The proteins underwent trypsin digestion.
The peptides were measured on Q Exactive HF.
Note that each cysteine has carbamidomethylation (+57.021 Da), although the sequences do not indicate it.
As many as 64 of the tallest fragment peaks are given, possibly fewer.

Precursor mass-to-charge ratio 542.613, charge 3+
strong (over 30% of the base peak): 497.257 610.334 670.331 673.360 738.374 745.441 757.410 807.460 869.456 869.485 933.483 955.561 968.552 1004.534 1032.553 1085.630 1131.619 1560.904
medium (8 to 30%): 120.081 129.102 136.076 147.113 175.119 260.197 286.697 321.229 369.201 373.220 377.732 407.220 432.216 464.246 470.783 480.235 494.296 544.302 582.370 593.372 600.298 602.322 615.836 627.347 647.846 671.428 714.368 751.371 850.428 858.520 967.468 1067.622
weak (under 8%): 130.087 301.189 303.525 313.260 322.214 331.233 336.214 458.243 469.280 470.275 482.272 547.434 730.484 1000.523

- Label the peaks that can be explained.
  175.119 (y1 +R), 369.201 (y3 +GH), 497.257 (y4 +Q), 610.334 (y5 +I), 757.410 (y6 +F), 738.374 (b6), 480.235 (y4-NH3), 464.246 (b4-H2O), 120.081 (imm. F)

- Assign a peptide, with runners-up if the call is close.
  [Gln->pyro-Glu]-QLKEQQMFIQGHR, 99%

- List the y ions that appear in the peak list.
  y1, y3, y4, y5 and y6.